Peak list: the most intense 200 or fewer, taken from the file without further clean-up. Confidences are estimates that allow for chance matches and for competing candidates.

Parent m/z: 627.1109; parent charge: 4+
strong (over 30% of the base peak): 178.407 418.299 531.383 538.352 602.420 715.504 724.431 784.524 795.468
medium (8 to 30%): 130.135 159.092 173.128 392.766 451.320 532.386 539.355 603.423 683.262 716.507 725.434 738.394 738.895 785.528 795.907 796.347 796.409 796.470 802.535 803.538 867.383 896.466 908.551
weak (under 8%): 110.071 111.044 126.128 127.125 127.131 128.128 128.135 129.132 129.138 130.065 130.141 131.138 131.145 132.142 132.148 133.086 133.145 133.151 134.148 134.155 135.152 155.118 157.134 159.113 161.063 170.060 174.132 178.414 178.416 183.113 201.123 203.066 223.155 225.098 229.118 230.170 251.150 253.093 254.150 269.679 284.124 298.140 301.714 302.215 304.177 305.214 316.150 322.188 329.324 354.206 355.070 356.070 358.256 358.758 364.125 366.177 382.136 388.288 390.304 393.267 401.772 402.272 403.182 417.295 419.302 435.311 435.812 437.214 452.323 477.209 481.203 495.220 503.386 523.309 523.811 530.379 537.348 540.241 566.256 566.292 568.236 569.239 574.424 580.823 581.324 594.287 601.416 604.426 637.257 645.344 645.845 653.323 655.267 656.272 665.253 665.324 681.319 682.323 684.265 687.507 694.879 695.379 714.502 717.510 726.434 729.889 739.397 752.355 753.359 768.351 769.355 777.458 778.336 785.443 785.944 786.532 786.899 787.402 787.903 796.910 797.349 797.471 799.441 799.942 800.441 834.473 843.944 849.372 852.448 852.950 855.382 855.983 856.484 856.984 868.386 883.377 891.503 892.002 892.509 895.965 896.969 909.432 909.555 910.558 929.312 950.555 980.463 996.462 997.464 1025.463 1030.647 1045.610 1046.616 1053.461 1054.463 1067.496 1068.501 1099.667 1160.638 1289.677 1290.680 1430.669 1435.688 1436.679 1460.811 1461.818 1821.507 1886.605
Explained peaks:
451.320,y1 +K[+304.2071]
538.352,y2 +S
269.679,y2(2+)
724.431,y3 +W
795.468,y4 +A
908.551,y5 +L
1045.610,y6 +H
523.309,y6(2+)
1160.638,y7 +D
580.823,y7(2+)
1289.677,y8 +E
645.344,y8(2+)
694.879,y9(2+) +V
738.394,y10(2+) +S
795.907,y11(2+) +D
852.448,y12(2+) +I
895.965,y13(2+) +S
418.299,b1 +[+304.2071]-L
531.383,b2 +I
602.420,b3 +A
715.504,b4 +L
802.535,b5 +S
1030.647,b7 +ID
1460.811,b11
799.441,b12(2+) +H
855.983,b13(2+) +L
891.503,b14(2+) +A
354.206,y3-NH3(2+)
777.458,y4-H2O
786.899,y11-H2O(2+)
843.944,y12-NH3(2+)
784.524,b5-H2O
1099.667,b8-H2O
390.304,a1
503.386,a2
574.424,a3
687.507,a4
173.128,internal LS-CO
183.113,internal LS-H2O
201.123,internal LS
203.066,internal DS
223.155,internal HL-CO
225.098,internal DH-CO
229.118,internal ID
251.150,internal HL
253.093,internal DH
298.140,internal SID-H2O
316.150,internal SID
322.188,internal HLA
364.125,internal EDH-H2O
366.177,internal DHL
382.136,internal EDH
403.182,internal SIDS
437.214,internal DHLA
481.203,internal VEDH
495.220,internal EDHL
110.071,H immonium
159.092,W immonium
305.214,tag ion
126.128,tag reporter
127.125,tag reporter
127.131,tag reporter
128.128,tag reporter
128.135,tag reporter
129.132,tag reporter
129.138,tag reporter
130.135,tag reporter
130.141,tag reporter
131.138,tag reporter
131.145,tag reporter
132.142,tag reporter
132.148,tag reporter
133.145,tag reporter
133.151,tag reporter
134.148,tag reporter
134.155,tag reporter
135.152,tag reporter
174.132,internal LS-CO iso1
419.302,b1 iso1
452.323,y1 iso1
523.811,y6(2+) iso1
532.386,b2 iso1
539.355,y2 iso1
581.324,y7(2+) iso1
603.423,b3 iso1
604.426,b3 iso2
645.845,y8(2+) iso1
695.379,y9(2+) iso1
716.507,b4 iso1
717.510,b4 iso2
725.434,y3 iso1
726.434,y3 iso2
738.895,y10(2+) iso1
739.397,y10(2+) iso2
785.528,b5-H2O iso1
786.532,b5-H2O iso2
787.402,y11-H2O(2+) iso1
787.903,y11-H2O(2+) iso2
796.409,y11(2+) iso1
796.910,y11(2+) iso2
799.942,b12(2+) iso1
800.441,b12(2+) iso2
803.538,b5 iso1
852.950,y12(2+) iso1
856.484,b13(2+) iso1
856.984,b13(2+) iso2
892.002,b14(2+) iso1
892.509,b14(2+) iso2
896.466,y13(2+) iso1
896.969,y13(2+) iso2
909.555,y5 iso1
910.558,y5 iso2
1046.616,y6 iso1
1290.680,y8 iso1
1461.818,b11 iso1
Proposed sequence: [+304.2071]-LIALSIDSVEDHLAWSK[+304.2071]
Confidence: almost certain, 99%
Calculated monoisotopic mass: 2504.4136 Da | Matched intensity: 75% | Cleavages seen: 16 of 16 | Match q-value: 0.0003 | Source protein: Peroxiredoxin-6 (PRDX6, P30041) | Residues: 68-84 | Observed mass: 2504.414 Da

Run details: The sample was sourced from Homo sapiens. The sample: strain: HCT116; material: cell lysate; extract: soluble fraction after 48-58 °C heat gradient; multiplexed treatments: water control, O-acetyl-ADP-ribose, ADP-ribose, nicotinamide, NAD, AMP (1 mM each). The protein sample was treated with trypsin for digestion. MS instrument: Orbitrap Fusion Lumos | fragmentation: HCD.